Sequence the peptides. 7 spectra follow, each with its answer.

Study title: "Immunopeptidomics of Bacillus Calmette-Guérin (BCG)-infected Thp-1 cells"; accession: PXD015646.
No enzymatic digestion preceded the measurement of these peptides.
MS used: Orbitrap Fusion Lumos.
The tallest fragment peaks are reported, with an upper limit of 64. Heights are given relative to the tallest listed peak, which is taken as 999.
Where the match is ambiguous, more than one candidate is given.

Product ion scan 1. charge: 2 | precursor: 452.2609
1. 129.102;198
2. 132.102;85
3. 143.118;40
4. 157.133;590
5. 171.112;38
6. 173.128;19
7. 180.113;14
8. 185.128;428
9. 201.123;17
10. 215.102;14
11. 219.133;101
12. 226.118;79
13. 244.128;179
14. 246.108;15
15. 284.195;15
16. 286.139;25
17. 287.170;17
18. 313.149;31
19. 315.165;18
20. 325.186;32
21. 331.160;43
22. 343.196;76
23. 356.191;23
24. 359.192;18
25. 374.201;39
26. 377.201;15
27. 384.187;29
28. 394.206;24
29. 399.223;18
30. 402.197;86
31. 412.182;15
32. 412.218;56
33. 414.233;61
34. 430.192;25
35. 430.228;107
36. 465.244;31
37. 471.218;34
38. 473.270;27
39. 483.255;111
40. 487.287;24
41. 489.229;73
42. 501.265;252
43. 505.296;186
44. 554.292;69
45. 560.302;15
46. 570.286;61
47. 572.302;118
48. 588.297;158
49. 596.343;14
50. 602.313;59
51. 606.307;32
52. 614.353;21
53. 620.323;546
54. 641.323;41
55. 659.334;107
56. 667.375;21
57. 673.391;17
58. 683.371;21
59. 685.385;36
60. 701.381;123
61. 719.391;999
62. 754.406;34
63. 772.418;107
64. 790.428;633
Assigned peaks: 132.102 (y1) | 143.118 (AV-CO internal) | 157.133 (a2) | 171.112 (AV internal) | 185.128 (b2) | 201.123 (y2-H2O) | 215.102 (VD internal) | 219.133 (y2) | 244.128 (DK internal) | 246.108 (SAS internal) | 284.195 (b3) | 286.139 (AVD internal) | 287.170 (KSA internal) | 313.149 (DKS-H2O internal) | 331.160 (DKS internal) | 343.196 (b7++) | 359.192 (y4-H2O) | 374.201 (KSAS internal) | 377.201 (y4) | 399.223 (b4) | 402.197 (DKSA internal) | 414.233 (AVDK internal) | 430.228 (VDKS internal) | 487.287 (y5-H2O) | 505.296 (y5) | 596.343 (b6-H2O) | 602.313 (y6-H2O) | 614.353 (b6) | 620.323 (y6) | 667.375 (b7-H2O) | 685.385 (b7) | 701.381 (y7-H2O) | 719.391 (y7) | 754.406 (b8-H2O) | 772.418 (b8) | 790.428 (y8)
Ranked matches:
  LAVDKSASL: 99%
Error: -0.1 ppm
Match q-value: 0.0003

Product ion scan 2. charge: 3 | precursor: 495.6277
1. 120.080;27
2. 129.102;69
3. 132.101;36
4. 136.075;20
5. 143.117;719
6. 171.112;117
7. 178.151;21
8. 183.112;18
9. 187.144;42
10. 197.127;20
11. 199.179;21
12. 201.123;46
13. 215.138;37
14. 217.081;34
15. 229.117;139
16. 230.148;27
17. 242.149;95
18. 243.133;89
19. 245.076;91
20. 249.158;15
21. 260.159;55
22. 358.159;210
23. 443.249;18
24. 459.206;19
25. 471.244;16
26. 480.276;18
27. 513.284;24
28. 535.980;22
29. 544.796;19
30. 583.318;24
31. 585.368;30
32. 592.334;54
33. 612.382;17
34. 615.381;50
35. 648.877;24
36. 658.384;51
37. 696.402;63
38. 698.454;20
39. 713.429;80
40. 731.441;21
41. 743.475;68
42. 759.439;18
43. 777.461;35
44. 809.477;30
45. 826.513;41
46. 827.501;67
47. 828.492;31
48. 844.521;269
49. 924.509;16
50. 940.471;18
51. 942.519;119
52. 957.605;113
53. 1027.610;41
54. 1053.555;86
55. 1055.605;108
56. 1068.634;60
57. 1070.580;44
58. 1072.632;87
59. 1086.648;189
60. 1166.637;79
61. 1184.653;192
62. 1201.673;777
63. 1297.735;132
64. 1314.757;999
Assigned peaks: 132.101 (y1) | 143.117 (a2) | 171.112 (b2) | 187.144 (IT-CO internal) | 197.127 (IT-H2O internal) | 201.123 (ID-CO internal) | 215.138 (IT internal) | 217.081 (DE-CO internal) | 229.117 (ID internal) | 230.148 (TK internal) | 242.149 (y2-H2O) | 243.133 (y2-NH3) | 245.076 (DE internal) | 260.159 (y2) | 358.159 (IDE internal) | 459.206 (DEIT internal) | 471.244 (LIDE internal) | 592.334 (y10-H2O++) | 615.381 (y5) | 648.877 (y11-H2O++) | 743.475 (y6) | 826.513 (y7-H2O) | 827.501 (y7-NH3) | 844.521 (y7) | 957.605 (y8) | 1068.634 (y9-H2O) | 1086.648 (y9) | 1184.653 (y10-NH3) | 1201.673 (y10) | 1297.735 (y11-NH3) | 1314.757 (y11)
Ranked matches:
  GLIDEITKKNIQL: 99%
Error: +0.2 ppm
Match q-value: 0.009

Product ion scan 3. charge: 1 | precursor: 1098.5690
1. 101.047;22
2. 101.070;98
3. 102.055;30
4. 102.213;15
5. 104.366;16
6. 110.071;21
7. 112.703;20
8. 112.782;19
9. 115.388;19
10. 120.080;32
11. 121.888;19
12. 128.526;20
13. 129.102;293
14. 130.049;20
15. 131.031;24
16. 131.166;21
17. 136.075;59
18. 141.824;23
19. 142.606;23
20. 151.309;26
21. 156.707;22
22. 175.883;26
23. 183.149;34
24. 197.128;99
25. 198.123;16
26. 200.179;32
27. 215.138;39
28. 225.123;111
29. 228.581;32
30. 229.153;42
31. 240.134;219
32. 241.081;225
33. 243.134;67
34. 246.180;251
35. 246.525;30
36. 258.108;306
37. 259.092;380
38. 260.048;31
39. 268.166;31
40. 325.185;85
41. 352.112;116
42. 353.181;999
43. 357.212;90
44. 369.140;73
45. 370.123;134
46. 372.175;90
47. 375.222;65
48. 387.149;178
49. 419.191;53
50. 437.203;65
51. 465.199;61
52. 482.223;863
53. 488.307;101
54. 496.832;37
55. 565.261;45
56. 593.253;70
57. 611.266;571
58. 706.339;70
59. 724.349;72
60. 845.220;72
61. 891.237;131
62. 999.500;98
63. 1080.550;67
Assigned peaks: 101.070 (immonium Q) | 102.055 (immonium E) | 197.128 (a2) | 215.138 (EL-CO internal) | 225.123 (b2) | 241.081 (EE-H2O internal) | 243.134 (EL internal) | 246.180 (y2) | 258.108 (QE internal) | 259.092 (EE internal) | 325.185 (a3) | 353.181 (b3) | 357.212 (y3-H2O) | 369.140 (QEE-H2O internal) | 372.175 (EEL internal) | 375.222 (y3) | 387.149 (QEE internal) | 465.199 (b4-NH3) | 482.223 (b4) | 488.307 (y4) | 593.253 (b5-H2O) | 611.266 (b5) | 706.339 (b6-H2O) | 724.349 (b6) | 1080.550 (p-H2O)
Ranked matches:
  [Gln->pyro-Glu]-QLQEELEKV: 99%
Error: +1.2 ppm
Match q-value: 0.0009

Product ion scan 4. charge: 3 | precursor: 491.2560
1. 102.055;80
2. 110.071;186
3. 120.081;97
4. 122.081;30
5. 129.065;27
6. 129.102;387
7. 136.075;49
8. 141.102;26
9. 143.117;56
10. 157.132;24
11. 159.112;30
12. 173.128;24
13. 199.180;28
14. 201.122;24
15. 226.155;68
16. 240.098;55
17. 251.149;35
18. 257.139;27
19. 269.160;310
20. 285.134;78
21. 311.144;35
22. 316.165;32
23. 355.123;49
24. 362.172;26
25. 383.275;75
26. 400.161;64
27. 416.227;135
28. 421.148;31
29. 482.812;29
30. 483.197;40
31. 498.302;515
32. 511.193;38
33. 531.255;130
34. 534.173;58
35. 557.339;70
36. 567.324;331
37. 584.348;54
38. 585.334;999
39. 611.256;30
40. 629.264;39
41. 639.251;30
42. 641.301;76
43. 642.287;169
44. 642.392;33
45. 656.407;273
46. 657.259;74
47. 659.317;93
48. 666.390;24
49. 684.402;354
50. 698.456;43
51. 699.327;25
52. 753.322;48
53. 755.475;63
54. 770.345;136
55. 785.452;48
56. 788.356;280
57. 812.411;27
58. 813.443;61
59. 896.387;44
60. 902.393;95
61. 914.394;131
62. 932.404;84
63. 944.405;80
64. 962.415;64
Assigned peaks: 102.055 (immonium E) | 110.071 (immonium H) | 120.081 (immonium F) | 251.149 (y2-H2O) | 257.139 (FH-CO internal) | 269.160 (y2) | 285.134 (FH internal) | 383.275 (b3) | 400.161 (DFH internal) | 416.227 (y3) | 498.302 (b4) | 531.255 (y4) | 557.339 (a5) | 567.324 (b5-H2O) | 585.334 (b5) | 641.301 (y5-H2O) | 642.287 (y5-NH3) | 656.407 (a6) | 659.317 (y5) | 666.390 (b6-H2O) | 684.402 (b6) | 770.345 (y6-H2O) | 785.452 (a7) | 788.356 (y6) | 813.443 (b7)
Ranked matches:
  RLLDSVEQDFHL: 99%
Error: -0.4 ppm
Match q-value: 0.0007

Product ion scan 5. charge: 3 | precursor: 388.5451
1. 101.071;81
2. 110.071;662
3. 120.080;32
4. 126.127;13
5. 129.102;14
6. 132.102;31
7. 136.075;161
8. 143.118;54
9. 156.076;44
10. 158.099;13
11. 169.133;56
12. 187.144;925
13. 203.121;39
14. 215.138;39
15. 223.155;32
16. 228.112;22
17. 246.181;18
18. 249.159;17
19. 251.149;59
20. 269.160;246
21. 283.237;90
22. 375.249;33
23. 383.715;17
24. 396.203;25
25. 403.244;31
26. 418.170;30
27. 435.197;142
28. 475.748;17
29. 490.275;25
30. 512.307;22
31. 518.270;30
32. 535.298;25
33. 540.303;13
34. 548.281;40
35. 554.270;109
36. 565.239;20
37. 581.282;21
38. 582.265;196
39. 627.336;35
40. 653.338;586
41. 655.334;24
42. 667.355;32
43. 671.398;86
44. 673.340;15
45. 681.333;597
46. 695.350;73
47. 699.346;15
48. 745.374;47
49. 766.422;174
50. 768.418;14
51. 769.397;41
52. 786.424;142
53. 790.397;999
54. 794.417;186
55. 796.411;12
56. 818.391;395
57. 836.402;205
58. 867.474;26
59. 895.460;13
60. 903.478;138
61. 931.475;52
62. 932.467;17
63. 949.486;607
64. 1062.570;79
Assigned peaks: 110.071 (immonium H) | 120.080 (immonium F) | 132.102 (y1) | 136.075 (immonium Y) | 187.144 (a2) | 215.138 (b2) | 251.149 (y2-H2O) | 269.160 (y2) | 403.244 (RFV internal) | 435.197 (YDR internal) | 518.270 (DRFV internal) | 540.303 (RFVH internal) | 548.281 (IYDR internal) | 582.265 (YDRF internal) | 671.398 (y5) | 768.418 (y6-H2O) | 769.397 (y6-NH3) | 786.424 (y6) | 867.474 (a7) | 895.460 (b7) | 931.475 (y7-H2O) | 932.467 (y7-NH3) | 949.486 (y7) | 1062.570 (y8)
Ranked matches:
  TIYDRFVHL: 99%
Error: -0.0 ppm
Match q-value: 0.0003

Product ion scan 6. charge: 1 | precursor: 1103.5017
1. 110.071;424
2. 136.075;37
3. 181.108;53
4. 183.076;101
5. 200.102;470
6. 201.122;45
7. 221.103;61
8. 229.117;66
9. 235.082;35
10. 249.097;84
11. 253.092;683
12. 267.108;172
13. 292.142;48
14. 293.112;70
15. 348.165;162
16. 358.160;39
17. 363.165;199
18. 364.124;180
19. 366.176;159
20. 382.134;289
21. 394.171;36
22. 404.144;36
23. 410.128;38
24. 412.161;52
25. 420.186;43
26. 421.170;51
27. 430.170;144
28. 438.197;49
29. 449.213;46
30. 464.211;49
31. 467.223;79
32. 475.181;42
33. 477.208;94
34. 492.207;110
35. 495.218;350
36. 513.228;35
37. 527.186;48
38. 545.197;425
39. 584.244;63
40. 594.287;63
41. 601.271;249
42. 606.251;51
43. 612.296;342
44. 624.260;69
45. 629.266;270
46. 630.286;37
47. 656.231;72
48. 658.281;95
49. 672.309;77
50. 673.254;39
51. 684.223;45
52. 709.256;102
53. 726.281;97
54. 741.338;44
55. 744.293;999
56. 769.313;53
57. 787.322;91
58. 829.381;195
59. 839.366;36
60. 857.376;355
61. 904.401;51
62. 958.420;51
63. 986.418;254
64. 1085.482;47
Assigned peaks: 110.071 (immonium H) | 136.075 (immonium Y) | 200.102 (b2) | 229.117 (y2-H2O) | 249.097 (EH-H2O internal) | 253.092 (HD internal) | 267.108 (EH internal) | 293.112 (YE internal) | 358.160 (DLE internal) | 363.165 (b3) | 364.124 (EHD-H2O internal) | 366.176 (HDL internal) | 382.134 (EHD internal) | 412.161 (YEH-H2O internal) | 421.170 (QYE internal) | 430.170 (YEH internal) | 464.211 (a4) | 475.181 (b4-NH3) | 492.207 (b4) | 495.218 (EHDL internal) | 545.197 (YEHD internal) | 594.287 (y5-H2O) | 601.271 (a5) | 612.296 (y5) | 629.266 (b5) | 726.281 (b6-H2O) | 741.338 (y6) | 744.293 (b6) | 829.381 (a7) | 839.366 (b7-H2O) | 857.376 (b7) | 904.401 (y7) | 958.420 (a8) | 986.418 (b8) | 1085.482 (p-H2O)
Ranked matches:
  AQYEHDLEV: 99%
Error: +1.2 ppm
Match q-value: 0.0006

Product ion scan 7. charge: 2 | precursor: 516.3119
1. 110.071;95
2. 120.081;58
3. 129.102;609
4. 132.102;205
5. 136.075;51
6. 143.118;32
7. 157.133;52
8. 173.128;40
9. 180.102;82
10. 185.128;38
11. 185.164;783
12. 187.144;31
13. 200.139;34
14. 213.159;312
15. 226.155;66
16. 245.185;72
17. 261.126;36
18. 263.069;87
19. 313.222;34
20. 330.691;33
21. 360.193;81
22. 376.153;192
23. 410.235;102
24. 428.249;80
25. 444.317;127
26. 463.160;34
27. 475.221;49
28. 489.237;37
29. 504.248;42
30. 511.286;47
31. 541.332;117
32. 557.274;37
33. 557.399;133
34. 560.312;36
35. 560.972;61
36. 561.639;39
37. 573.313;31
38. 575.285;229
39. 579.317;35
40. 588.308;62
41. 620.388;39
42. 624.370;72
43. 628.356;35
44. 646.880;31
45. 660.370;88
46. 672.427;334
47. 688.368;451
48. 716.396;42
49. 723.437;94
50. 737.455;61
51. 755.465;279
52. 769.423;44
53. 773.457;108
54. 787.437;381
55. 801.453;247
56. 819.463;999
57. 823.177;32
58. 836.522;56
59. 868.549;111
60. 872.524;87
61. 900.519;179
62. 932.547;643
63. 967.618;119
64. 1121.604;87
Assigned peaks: 132.102 (y1) | 157.133 (AL-CO internal) | 185.128 (AL internal) | 185.164 (a2) | 200.139 (KA internal) | 213.159 (b2) | 245.185 (y2) | 261.126 (LM[Oxidation] internal) | 263.069 (M[Oxidation]D internal) | 313.222 (LKA internal) | 360.193 (b3) | 376.153 (LM[Oxidation]D internal) | 410.235 (y7++) | 428.249 (DLKA internal) | 444.317 (y4) | 475.221 (b4) | 489.237 (LM[Oxidation]DL internal) | 504.248 (M[Oxidation]DLK internal) | 557.399 (y5) | 560.312 (a5) | 588.308 (b5) | 672.427 (y6) | 716.396 (b6) | 723.437 (b7-CH4SO) | 755.465 (y7-CH4SO) | 769.423 (b7-H2O) | 787.437 (b7) | 801.453 (y7-H2O) | 819.463 (y7) | 836.522 (b8-CH4SO) | 868.549 (y8-CH4SO) | 872.524 (a8) | 900.519 (b8) | 932.547 (y8)
Ranked matches:
  VLM[Oxidation]DLKALL: 99%
Error: -0.4 ppm
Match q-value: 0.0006